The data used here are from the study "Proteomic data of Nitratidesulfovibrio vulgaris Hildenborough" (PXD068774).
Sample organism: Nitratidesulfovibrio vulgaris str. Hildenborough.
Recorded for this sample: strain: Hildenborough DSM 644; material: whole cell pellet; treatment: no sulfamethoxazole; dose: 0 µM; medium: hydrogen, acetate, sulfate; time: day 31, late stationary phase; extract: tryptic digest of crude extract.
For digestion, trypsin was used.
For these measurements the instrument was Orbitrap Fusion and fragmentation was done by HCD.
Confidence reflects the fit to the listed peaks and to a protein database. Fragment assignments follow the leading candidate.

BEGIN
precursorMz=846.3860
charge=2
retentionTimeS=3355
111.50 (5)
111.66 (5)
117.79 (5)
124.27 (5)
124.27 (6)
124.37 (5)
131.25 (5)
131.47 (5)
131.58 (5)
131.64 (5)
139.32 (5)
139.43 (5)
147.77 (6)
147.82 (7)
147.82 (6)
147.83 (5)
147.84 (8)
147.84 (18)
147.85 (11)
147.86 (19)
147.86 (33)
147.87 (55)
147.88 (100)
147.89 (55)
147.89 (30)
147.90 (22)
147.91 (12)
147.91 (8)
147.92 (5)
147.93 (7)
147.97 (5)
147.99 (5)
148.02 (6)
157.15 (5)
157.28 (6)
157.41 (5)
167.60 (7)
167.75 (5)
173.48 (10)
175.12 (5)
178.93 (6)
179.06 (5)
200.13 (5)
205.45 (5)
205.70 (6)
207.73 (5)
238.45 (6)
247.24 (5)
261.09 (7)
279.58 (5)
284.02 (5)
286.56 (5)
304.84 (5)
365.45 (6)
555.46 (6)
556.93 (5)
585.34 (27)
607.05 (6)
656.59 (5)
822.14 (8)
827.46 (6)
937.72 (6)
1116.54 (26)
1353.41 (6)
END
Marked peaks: y_1 = 175.12, y_5 = 585.34, y_7 = 827.46, y_9 = 1116.54, b_2 = 261.09
Peptide candidates: {"MEESVC[Carbamidomethyl]EEIPEAIR": 0.90}
Elemental formula: C69H114N18O27S2; Calculated monoisotopic mass: 1690.7542 Da; Bond coverage: 5 of 13; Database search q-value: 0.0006; From protein: Uncharacterized protein (Dvul_1148, A0A0H3A7M2); Location: 1-14; Protein's organism: Nitratidesulfovibrio vulgaris; Residues whose order the peaks leave open: M1-E2, E3-V5, C6-E7, E8-I9, P10-I13